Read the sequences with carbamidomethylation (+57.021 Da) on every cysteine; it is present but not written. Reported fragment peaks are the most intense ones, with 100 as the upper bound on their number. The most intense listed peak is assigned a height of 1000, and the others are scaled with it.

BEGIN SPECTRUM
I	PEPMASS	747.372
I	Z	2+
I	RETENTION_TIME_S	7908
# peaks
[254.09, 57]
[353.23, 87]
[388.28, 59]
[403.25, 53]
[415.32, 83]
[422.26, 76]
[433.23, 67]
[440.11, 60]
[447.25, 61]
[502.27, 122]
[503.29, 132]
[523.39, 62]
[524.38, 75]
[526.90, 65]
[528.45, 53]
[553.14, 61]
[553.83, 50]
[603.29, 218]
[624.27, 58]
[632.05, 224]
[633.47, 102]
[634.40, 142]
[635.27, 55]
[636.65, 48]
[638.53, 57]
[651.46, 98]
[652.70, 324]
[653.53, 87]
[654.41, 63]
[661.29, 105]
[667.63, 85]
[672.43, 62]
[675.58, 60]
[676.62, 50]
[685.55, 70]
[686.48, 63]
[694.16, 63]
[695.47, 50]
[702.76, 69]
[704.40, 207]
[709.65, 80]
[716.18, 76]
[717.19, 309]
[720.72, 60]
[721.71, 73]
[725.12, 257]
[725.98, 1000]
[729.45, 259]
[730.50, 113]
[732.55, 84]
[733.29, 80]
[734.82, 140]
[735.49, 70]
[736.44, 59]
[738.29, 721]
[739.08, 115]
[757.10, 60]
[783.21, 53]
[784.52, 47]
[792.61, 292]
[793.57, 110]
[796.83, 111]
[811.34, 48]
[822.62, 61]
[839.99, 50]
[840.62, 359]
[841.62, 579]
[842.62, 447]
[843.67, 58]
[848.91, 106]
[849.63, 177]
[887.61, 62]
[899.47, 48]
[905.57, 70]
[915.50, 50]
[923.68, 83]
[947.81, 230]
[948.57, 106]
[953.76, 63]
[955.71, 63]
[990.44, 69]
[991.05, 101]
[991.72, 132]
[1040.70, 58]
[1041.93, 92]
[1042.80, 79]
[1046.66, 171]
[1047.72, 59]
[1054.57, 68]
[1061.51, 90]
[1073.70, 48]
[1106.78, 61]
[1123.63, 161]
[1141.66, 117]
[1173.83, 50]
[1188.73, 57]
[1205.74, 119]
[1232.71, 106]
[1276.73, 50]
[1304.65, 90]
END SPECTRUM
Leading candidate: [+43.0058]-PLVSMTEM[+15.9949]LNTAK
Est. probability: 0.85
Modifications: carbamylation on the N-terminus and oxidation on M8
Theoretical neutral mass: 1492.7266 Da
Intensity explained: 14%
Bonds covered: 7 of 12
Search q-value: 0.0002
Protein match: Probable fructose-bisphosphate aldolase (fbaA, P13243)
Location: 2-14
Measured neutral mass: 1492.729 Da
Fragment assignments:
ion	m/z
precursor-H2O^2+	738.29
y10	1141.66
b9	1061.51
b3	353.23
y8	923.68
y4-H2O	415.32
b4-H2O	422.26
y8-H2O	905.57
y9	1054.57
y4	433.23
b6	672.43
b5-H2O	553.14
b4	440.11
b2	254.09
b11	1276.73

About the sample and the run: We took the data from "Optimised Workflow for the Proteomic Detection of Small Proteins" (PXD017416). The sample derives from Bacillus subtilis subsp. subtilis str. 168. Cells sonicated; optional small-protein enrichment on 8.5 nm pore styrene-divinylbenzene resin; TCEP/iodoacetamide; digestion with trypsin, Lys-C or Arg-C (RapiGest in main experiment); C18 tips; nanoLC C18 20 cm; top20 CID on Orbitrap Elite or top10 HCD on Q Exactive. Experimental condition: strain: 168 trp+; material: cells; extract: Lys-C digest; method: LTQ Orbitrap Elite, CID. Proteolysis was carried out with trypsin. Ion dissociation was performed by CID. The fragment scans are low resolution (about ±0.5 m/z).